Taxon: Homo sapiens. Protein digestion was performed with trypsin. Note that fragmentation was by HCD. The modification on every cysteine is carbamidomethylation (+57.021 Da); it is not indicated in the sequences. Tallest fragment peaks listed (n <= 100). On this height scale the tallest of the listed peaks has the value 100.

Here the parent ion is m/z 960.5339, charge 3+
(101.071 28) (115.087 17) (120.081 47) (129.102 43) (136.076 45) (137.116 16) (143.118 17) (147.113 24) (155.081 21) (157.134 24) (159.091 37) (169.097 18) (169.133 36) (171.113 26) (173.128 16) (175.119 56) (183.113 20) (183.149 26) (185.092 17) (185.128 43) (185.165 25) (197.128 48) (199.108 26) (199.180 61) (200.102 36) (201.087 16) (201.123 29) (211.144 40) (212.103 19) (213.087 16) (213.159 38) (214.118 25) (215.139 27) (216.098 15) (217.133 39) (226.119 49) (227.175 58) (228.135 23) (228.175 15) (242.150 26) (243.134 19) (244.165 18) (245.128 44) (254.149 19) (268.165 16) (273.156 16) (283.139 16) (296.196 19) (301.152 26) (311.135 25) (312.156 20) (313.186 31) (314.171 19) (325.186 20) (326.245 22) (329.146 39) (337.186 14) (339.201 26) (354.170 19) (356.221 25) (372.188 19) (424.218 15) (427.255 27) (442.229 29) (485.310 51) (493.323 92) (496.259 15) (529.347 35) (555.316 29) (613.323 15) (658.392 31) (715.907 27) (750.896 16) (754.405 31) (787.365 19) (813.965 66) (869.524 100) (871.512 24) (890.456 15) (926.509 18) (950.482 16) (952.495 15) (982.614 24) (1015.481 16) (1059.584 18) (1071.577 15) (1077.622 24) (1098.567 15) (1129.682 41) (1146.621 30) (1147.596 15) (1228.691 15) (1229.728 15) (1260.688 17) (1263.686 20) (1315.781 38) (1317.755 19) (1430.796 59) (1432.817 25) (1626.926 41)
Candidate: LLEAQIASGGVVDPVN[+0.9840]SVFLPKDVALAR
Certainty: fairly high
Modifications: deamidation on N16; Monoisotopic mass: 2878.5804 Da; Protein's organism: Homo sapiens; Measured neutral mass: 2878.580 Da; Residues the ladder does not order: I6-D13, P14-V15, S17-V18, P21-D23, V24-A27
Assignments: y1 (175.119), y5 (529.347), y8 (869.524), y9 (982.614), y10 (1129.682), y12 (1315.781), y12++ (658.392), y13 (1430.796), y13++ (715.907), y15 (1626.926), y15++ (813.965), b2 (227.175), b3 (356.221), b4 (427.255), b5 (555.316), y6-NH3++ (314.171), a2 (199.180), GGV internal (214.118), ASG internal (216.098), SGGV internal (301.152), EAQ-H2O internal (311.135), VDP internal (312.156), AQI internal (313.186), EAQ internal (329.146), LEAQ internal (442.229), imm(Q) (101.071), imm(F) (120.081)